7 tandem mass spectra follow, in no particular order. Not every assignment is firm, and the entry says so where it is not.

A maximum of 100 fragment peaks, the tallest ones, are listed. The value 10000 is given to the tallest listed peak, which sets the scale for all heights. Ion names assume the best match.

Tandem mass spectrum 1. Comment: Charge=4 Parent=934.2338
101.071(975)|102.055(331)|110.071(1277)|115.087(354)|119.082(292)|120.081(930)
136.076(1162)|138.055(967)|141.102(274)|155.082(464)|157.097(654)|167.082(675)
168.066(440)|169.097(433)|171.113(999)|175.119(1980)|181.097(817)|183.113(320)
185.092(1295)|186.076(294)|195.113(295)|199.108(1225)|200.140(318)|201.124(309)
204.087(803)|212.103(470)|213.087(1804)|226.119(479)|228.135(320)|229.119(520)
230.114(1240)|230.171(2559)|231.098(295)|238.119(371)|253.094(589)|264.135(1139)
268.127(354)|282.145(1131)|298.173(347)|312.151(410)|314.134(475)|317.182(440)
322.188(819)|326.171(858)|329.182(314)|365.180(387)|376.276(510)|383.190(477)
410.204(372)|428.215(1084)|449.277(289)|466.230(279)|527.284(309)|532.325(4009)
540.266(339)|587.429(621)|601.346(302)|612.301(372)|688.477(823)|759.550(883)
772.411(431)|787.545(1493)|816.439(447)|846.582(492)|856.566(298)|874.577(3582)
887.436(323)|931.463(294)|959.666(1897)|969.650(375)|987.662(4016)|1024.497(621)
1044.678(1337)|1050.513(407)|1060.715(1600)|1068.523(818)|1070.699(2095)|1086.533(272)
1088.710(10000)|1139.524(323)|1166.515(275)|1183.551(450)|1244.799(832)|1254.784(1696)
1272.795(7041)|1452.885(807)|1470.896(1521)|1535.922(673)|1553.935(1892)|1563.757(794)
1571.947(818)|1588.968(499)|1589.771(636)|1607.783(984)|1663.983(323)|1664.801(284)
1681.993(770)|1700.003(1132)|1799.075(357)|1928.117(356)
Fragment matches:
- 175.119: y1 +R
- 322.188: y2 +F
- 532.325: y4 +PL
- 587.429: b1 +[TMT6plex]-K[TMT6plex]
- 688.477: b2 +T
- 787.545: b3 +V
- 874.577: b4 +S
- 987.662: b5 +L
- 1088.710: b6 +T
- 1272.795: b8 +PS
- 1470.896: b10 +PT
- 1571.947: b11 +T
- 1700.003: b12 +Q
- 1799.075: b13 +V
- 1928.117: b14 +E
- 601.346: y5-H3PO4
- 816.439: y7-H3PO4
- 931.463: y8-H3PO4
- 1068.523: y9-H3PO4
- 1183.551: y10-H3PO4
- 1607.783: y14-H3PO4
- 856.566: b4-H2O
- 969.650: b5-H2O
- 1070.699: b6-H2O
- 1254.784: b8-H2O
- 1452.885: b10-H2O
- 1553.935: b11-H2O
- 1681.993: b12-H2O
- 759.550: a3
- 846.582: a4
- 959.666: a5
- 1060.715: a6
- 1244.799: a8
- 157.097: int. PS-CO
- 167.082: int. PS-H2O
- 171.113: int. TP-CO
- 181.097: int. TP-H2O
- 183.113: int. TV-H2O
- 185.092: int. PS
- 199.108: int. TP
- 200.140: int. QV-CO
- 201.124: int. TV
- 212.103: int. TQ-H2O
- 213.087: int. PD
- 228.135: int. QV
- 229.119: int. VE
- 230.114: int. TQ
- 231.098: int. ET
- 253.094: int. DH
- 264.135: int. PSP-H2O
- 282.145: int. PSP
- 314.134: int. TPD
- 326.171: int. PDL
- 329.182: int. TQV
- 428.215: int. PTTQ
- 527.284: int. PTTQV
- 540.266: int. PDLVD
- 612.301: int. PSPTTQ
- 101.071: immonium Q
- 102.055: immonium E
- 110.071: immonium H
- 120.081: immonium F
- 230.171: whole tag
Likeliest peptide: [TMT6plex]-K[TMT6plex]TVSLTPSPTTQVETPDLVDHDNTS[Phospho]PLFR 95%
Explained intensity: 82% | Organism: Homo sapiens

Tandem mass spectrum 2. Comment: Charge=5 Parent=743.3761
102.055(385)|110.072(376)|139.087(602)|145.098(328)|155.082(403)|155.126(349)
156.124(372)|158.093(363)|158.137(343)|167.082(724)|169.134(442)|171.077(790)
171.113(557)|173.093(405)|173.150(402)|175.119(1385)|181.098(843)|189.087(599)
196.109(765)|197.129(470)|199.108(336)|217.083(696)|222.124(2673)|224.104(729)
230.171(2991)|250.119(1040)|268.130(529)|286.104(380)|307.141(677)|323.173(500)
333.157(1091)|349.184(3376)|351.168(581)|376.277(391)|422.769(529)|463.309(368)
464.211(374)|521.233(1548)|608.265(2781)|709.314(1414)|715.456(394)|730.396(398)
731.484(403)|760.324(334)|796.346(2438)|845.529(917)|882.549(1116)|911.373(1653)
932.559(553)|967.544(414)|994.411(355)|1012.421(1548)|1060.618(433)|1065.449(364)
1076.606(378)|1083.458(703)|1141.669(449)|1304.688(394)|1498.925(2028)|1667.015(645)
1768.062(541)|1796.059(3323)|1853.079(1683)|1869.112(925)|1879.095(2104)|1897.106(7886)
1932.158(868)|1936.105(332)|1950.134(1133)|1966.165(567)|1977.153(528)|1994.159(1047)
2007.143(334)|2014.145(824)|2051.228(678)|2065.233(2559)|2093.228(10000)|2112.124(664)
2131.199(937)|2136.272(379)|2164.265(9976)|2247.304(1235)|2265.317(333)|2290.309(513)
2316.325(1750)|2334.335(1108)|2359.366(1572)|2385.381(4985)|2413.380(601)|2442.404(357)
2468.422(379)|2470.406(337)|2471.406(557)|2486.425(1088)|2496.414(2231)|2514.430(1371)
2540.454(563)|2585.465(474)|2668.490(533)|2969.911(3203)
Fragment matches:
- 175.119: y1 +R
- 349.184: y3 +SS
- 464.211: y4 +D
- 521.233: y5 +G
- 608.265: y6 +S
- 709.314: y7 +T
- 796.346: y8 +S
- 911.373: y9 +D
- 1012.421: y10 +T
- 1083.458: y11 +A
- 422.769: b3²⁺ +[TMT6plex]-QEK[TMT6plex]
- 1141.669: b6 +PAE
- 1498.925: b7 +K[TMT6plex]
- 1667.015: b9 +PA
- 1796.059: b10 +E
- 1897.106: b11 +T
- 1994.159: b12 +P
- 2093.228: b13 +V
- 2164.265: b14 +A
- 2265.317: b15 +T
- 158.093: y1-NH3
- 994.411: y10-H2O
- 1065.449: y11-H2O
- 1879.095: b11-H2O
- 2247.304: b15-H2O
- 2334.335: b16-H3PO4
- 1768.062: a10
- 1869.112: a11
- 1966.165: a12
- 2065.233: a13
- 2136.272: a14
- 145.098: int. AT-CO
- 155.082: int. AT-H2O
- 169.134: int. PV-CO
- 171.077: int. ST-H2O
- 171.113: int. VA
- 173.093: int. AT
- 181.098: int. TP-H2O
- 189.087: int. ST
- 197.129: int. PV
- 199.108: int. TP
- 217.083: int. TD
- 102.055: immonium E
- 230.171: whole tag
Likeliest peptide: [TMT6plex]-QEK[TMT6plex]PAEK[TMT6plex]PAETPVATS[Phospho]PTATDSTSGDSSR 80%; or [TMT6plex]-QEK[TMT6plex]PAEK[TMT6plex]PAETPVAT[Phospho]SPTATDSTSGDSSR 5%; or [TMT6plex]-QEK[TMT6plex]PAEK[TMT6plex]PAETPVATSPT[Phospho]ATDSTSGDSSR 5%
Organism: Homo sapiens

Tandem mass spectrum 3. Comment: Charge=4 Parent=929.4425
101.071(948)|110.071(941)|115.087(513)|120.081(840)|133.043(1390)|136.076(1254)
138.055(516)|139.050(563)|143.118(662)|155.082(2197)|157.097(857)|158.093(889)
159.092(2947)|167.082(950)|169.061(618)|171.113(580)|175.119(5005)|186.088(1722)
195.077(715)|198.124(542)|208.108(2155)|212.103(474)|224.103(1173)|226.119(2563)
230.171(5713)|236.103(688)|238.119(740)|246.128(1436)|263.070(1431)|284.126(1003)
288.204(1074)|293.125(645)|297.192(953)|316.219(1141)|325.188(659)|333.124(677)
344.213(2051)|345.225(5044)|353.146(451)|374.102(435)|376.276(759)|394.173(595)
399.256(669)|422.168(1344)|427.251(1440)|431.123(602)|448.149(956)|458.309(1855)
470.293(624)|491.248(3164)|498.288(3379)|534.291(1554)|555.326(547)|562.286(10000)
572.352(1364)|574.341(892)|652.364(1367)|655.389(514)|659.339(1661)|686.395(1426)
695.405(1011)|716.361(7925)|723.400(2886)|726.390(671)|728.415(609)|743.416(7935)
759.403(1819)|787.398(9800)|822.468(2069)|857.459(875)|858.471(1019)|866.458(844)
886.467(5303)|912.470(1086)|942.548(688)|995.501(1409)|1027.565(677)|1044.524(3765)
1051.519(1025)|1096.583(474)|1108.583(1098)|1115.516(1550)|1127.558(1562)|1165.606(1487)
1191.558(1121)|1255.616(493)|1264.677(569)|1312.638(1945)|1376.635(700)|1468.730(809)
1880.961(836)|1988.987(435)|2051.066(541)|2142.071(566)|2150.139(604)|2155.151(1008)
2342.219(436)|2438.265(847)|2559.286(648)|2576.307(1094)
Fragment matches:
- 175.119: y1 +R
- 288.204: y2 +L
- 345.225: y3 +G
- 458.309: y4 +L
- 572.352: y5 +N
- 686.395: y6 +N
- 743.416: y7 +G
- 1044.524: y9 +DW
- 1191.558: y10 +M[Oxidation]
- 1376.635: y12 +GQ
- 344.213: b1 +[TMT6plex]-N
- 491.248: b2 +M[Oxidation]
- 562.286: b3 +A
- 659.339: b4 +P
- 716.361: b5 +G
- 787.398: b6 +A
- 886.467: b7 +V
- 158.093: y1-NH3
- 555.326: y5-NH3
- 726.390: y7-NH3
- 912.470: y8-NH3
- 1127.558: y10-CH4SO
- 1255.616: y11-CH4SO
- 1312.638: y12-CH4SO
- 1468.730: y14-CH4SO
- 2155.151: y18-CH4SO
- 2438.265: y21-CH4SO
- 427.251: b2-CH4SO
- 498.288: b3-CH4SO
- 652.364: b5-CH4SO
- 723.400: b6-CH4SO
- 822.468: b7-CH4SO
- 1115.516: b9-H3PO4
- 2142.071: b17-H3PO4
- 316.219: a1
- 534.291: a3
- 759.403: a6
- 858.471: a7
- 143.118: int. AV-CO
- 155.082: int. PG
- 157.097: int. GV
- 171.113: int. AV
- 186.088: int. GQ
- 226.119: int. APG
- 263.070: int. M[Oxidation]D
- 284.126: int. PGE
- 325.188: int. PGAV
- 333.124: int. GQM[Oxidation]
- 448.149: int. GQM[Oxidation]D
- 574.341: int. ESK[TMT6plex]
- 728.415: int. PGESK[TMT6plex]
- 857.459: int. PGESK[TMT6plex]E
- 101.071: immonium Q
- 133.043: immonium C(cam)
- 159.092: immonium W
- 230.171: whole tag
Likeliest peptide: [TMT6plex]-NM[Oxidation]APGAVC[Carbamidomethyl]S[Phospho]PGESK[TMT6plex]ELGVGQM[Oxidation]DWGNNLGLR 85%; or [TMT6plex]-NM[Oxidation]APGAVC[Carbamidomethyl]SPGES[Phospho]K[TMT6plex]ELGVGQM[Oxidation]DWGNNLGLR 15%
Explained intensity: 78% | Organism: Homo sapiens

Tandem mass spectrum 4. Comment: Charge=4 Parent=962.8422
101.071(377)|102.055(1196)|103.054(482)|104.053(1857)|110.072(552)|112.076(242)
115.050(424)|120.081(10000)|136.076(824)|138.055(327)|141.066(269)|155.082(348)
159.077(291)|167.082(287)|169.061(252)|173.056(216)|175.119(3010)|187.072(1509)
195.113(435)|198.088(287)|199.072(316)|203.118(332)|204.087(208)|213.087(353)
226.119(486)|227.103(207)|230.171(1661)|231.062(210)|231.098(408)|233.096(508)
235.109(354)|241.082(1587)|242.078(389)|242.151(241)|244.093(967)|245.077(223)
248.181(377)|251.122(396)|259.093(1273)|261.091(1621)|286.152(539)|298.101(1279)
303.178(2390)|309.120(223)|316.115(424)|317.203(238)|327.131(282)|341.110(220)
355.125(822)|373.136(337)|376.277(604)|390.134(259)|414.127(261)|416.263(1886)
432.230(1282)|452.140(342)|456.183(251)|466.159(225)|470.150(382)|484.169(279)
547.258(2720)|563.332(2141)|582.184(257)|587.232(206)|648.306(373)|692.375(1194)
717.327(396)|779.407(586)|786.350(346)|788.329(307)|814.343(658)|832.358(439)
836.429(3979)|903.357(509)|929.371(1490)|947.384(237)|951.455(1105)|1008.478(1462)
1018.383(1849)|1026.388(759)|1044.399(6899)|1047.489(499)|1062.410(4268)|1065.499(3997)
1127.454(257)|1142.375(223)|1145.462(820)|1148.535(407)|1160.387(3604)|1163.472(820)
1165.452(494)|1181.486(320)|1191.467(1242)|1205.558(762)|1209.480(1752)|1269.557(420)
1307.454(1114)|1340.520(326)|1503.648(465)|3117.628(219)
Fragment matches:
- 175.119: y1 +R
- 303.178: y2 +Q
- 416.263: y3 +L
- 563.332: y4 +F
- 692.375: y5 +E
- 779.407: y6 +S
- 836.429: y7 +G
- 951.455: y8 +D
- 1008.478: y9 +G
- 1065.499: y10 +G
- 1269.557: y12 +GM[Oxidation]
- 317.203: b1 +[TMT6plex]-S
- 432.230: b2 +D
- 547.258: b3 +D
- 648.306: b4 +T
- 1160.387: b8
- 1307.454: b9 +F
- 286.152: y2-NH3
- 1047.489: y10-H2O
- 1148.535: y11-CH4SO
- 1205.558: y12-CH4SO
- 717.327: b5-H3PO4
- 832.358: b6-H3PO4
- 947.384: b7-H3PO4
- 1062.410: b8-H3PO4
- 1142.375: b8-H2O
- 1209.480: b9-H3PO4
- 1340.520: b10-H3PO4
- 115.050: int. GG
- 159.077: int. EG-CO
- 169.061: int. EG-H2O
- 173.056: int. DG
- 187.072: int. EG
- 231.062: int. DD
- 231.098: int. EE-CO
- 233.096: int. ME-CO
- 241.082: int. EE-H2O
- 242.151: int. LQ
- 244.093: int. EGG
- 245.077: int. ED
- 259.093: int. EE
- 261.091: int. ME
- 316.115: int. EEG
- 373.136: int. EEGG
- 390.134: int. MEE
- 101.071: immonium Q
- 102.055: immonium E
- 104.053: immonium M
- 120.081: immonium F
- 230.171: whole tag
Likeliest peptide: [TMT6plex]-SDDTS[Phospho]DDDFMEEGGEEDGGS[Phospho]DGM[Oxidation]GGDGSEFLQR 95%
Explained intensity: 69% | Organism: Homo sapiens

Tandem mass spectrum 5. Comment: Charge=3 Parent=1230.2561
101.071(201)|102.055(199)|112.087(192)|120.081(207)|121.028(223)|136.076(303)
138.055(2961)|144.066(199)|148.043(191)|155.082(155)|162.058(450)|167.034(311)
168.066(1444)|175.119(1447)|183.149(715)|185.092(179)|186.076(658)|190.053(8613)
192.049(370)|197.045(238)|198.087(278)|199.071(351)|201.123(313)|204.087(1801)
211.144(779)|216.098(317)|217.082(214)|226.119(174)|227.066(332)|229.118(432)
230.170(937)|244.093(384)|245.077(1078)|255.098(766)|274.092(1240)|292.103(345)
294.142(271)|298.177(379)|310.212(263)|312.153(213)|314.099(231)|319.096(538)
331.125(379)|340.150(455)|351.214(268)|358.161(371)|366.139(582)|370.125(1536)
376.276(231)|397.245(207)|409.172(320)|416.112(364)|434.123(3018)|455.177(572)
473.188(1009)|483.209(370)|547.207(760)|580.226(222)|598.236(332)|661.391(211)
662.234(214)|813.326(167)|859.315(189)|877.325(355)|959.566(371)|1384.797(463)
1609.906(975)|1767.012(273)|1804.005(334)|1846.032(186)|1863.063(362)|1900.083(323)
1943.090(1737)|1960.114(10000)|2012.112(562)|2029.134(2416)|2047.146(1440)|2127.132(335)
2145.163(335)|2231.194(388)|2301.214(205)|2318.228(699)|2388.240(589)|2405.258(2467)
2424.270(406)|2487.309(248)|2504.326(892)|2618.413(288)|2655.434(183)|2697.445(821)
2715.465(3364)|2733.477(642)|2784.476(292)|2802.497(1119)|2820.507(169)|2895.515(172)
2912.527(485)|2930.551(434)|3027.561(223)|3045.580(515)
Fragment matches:
- 175.119: y1 +R
- 1384.797: y9
- 1609.906: y11 +PQ
- 1863.063: y13 +PR
- 1960.114: y14 +P
- 2047.146: y15 +S
- 190.053: b1 +[Acetyl]-M[Oxidation]
- 319.096: b2 +E
- 434.123: b3 +D
- 547.207: b4 +L
- 662.234: b5 +D
- 877.325: b7 +QS
- 1846.032: y13-NH3
- 1943.090: y14-NH3
- 2029.134: y15-H2O
- 2145.163: y16-NH3
- 2231.194: y17-H3PO4
- 2318.228: y18-H3PO4
- 2405.258: y19-H3PO4
- 2504.326: y20-H3PO4
- 255.098: b2-CH4SO
- 370.125: b3-CH4SO
- 416.112: b3-H2O
- 483.209: b4-CH4SO
- 598.236: b5-CH4SO
- 813.326: b7-CH4SO
- 859.315: b7-H2O
- 162.058: a1
- 183.149: int. PL-CO
- 185.092: int. SP
- 198.087: int. QS-H2O
- 201.123: int. DL-CO
- 211.144: int. PL
- 216.098: int. QS
- 217.082: int. ED-CO
- 226.119: int. PQ
- 227.066: int. ED-H2O
- 229.118: int. DL
- 244.093: int. DQ
- 245.077: int. ED
- 298.177: int. SPL
- 310.212: int. PLV
- 331.125: int. DQS
- 340.150: int. EDL-H2O
- 351.214: int. PPR
- 358.161: int. EDL
- 397.245: int. SPLV
- 473.188: int. EDLD
- 101.071: immonium Q
- 102.055: immonium E
- 112.087: immonium R-NH3
- 120.081: immonium F
- 136.076: immonium Y
- 230.170: whole tag
Likeliest peptide: [Acetyl]-M[Oxidation]EDLDQSPLVSSS[Phospho]DSPPRPQPAFK[TMT6plex]YQFVR 35%; or [Acetyl]-M[Oxidation]EDLDQSPLVSSSDS[Phospho]PPRPQPAFK[TMT6plex]YQFVR 30%; or [Acetyl]-M[Oxidation]EDLDQSPLVSS[Phospho]SDSPPRPQPAFK[TMT6plex]YQFVR 20%; or [Acetyl]-M[Oxidation]EDLDQSPLVS[Phospho]SSDSPPRPQPAFK[TMT6plex]YQFVR 10%
Organism: Homo sapiens

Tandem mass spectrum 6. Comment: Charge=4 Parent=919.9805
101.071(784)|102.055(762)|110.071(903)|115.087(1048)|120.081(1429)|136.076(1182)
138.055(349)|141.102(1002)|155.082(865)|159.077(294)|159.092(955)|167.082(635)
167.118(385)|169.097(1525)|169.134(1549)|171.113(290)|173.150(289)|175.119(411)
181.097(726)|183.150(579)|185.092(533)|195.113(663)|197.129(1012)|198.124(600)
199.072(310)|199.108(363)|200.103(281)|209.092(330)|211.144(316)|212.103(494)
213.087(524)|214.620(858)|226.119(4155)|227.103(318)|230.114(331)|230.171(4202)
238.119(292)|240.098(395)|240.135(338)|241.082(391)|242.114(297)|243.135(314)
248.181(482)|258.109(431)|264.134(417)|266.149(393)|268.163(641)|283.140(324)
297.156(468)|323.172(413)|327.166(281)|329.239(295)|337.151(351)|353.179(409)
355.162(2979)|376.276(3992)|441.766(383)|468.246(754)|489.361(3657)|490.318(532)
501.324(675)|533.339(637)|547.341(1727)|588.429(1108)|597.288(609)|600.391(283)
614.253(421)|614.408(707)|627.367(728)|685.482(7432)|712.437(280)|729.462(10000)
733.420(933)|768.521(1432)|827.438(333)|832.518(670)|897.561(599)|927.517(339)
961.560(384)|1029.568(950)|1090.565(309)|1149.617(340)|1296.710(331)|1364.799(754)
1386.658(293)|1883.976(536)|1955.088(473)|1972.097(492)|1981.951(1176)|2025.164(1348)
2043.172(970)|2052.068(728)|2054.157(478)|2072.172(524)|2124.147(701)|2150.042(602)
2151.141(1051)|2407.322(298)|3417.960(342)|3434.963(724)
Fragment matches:
- 376.276: y1 +K[TMT6plex]
- 489.361: y2 +L
- 588.429: y3 +V
- 685.482: y4 +P
- 832.518: y5 +M[Oxidation]
- 961.560: y6 +E
- 533.339: b2 +[TMT6plex]-FR
- 827.438: b4 +LT[Phospho]
- 1981.951: b14
- 2150.042: b16 +PA
- 768.521: y5-CH4SO
- 897.561: y6-CH4SO
- 1364.799: y10-CH4SO
- 729.462: b4-H3PO4
- 1090.565: b7-H3PO4
- 1883.976: b14-H3PO4
- 2052.068: b16-H3PO4
- 2151.141: b17-H3PO4
- 297.156: int. QPA
- 323.172: int. PQP
- 337.151: int. EPQ-H2O
- 355.162: int. EPQ
- 468.246: int. PQEL
- 597.288: int. PQELE
- 101.071: immonium Q
- 102.055: immonium E
- 120.081: immonium F
- 230.171: whole tag
Likeliest peptide: [TMT6plex]-FRLT[Phospho]PPS[Phospho]PVRSEPQPAVPQELEM[Oxidation]PVLK[TMT6plex] 70%; or [TMT6plex]-FRLT[Phospho]PPSPVRS[Phospho]EPQPAVPQELEM[Oxidation]PVLK[TMT6plex] 20%
Organism: Homo sapiens

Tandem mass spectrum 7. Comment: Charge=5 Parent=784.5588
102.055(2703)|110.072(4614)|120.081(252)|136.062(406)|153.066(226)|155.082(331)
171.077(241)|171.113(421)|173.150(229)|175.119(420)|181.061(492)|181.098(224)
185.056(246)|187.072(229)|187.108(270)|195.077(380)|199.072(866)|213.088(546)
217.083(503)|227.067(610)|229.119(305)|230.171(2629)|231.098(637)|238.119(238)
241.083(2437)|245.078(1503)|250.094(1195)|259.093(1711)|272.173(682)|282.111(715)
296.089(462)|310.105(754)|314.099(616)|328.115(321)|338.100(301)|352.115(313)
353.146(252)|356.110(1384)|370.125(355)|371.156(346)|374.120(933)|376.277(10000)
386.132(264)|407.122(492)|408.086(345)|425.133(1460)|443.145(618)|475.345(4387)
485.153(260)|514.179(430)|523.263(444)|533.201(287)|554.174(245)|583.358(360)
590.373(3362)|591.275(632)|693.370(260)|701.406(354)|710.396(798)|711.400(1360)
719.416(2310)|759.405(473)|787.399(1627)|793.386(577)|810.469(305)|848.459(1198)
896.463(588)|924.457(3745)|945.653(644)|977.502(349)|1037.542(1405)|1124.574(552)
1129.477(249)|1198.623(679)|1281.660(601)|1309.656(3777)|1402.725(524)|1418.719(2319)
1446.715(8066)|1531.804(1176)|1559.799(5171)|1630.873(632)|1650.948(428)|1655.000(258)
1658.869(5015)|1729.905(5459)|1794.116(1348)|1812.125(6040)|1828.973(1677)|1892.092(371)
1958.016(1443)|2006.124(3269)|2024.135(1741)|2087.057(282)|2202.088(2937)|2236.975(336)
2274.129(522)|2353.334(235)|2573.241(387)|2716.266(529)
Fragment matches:
- 376.277: y1 +K[TMT6plex]
- 475.345: y2 +V
- 590.373: y3 +D
- 719.416: y4 +E
- 848.459: y5 +E
- 977.502: y6 +E
- 591.275: b4
- 787.399: b6 +PV
- 924.457: b7 +H
- 1037.542: b8 +I
- 1124.574: b9 +S
- 1309.656: b11 +GQ
- 1446.715: b12 +H
- 1559.799: b13 +L
- 1658.869: b14 +V
- 1729.905: b15 +A
- 1828.973: b16 +V
- 1958.016: b17 +E
- 2087.057: b18 +E
- 2202.088: b19 +D
- 701.406: y4-H2O
- 759.405: a6
- 896.463: a7
- 1281.660: a11
- 1418.719: a12
- 1531.804: a13
- 1630.873: a14
- 155.082: int. GP
- 171.113: int. VA
- 187.072: int. DA
- 217.083: int. ED-CO
- 227.067: int. ED-H2O
- 229.119: int. VE
- 231.098: int. EE-CO
- 241.083: int. EE-H2O
- 245.078: int. ED
- 259.093: int. EE
- 356.110: int. EED-H2O
- 374.120: int. EED
- 102.055: immonium E
- 110.072: immonium H
- 230.171: whole tag
Likeliest peptide: [TMT6plex]-C[Carbamidomethyl]GSGPVHISGQHLVAVEEDAES[Phospho]EDEEEEDVK[TMT6plex] 99%
Explained intensity: 71% | Organism: Homo sapiens

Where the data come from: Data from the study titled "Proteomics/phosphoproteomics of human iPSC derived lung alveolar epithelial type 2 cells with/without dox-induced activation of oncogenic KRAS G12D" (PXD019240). The specimen is from Homo sapiens. Proteins were digested with trypsin. The instrument used was Q Exactive HF-X. Fragment peaks have been charge-reduced to 1+ wherever their charge could be determined.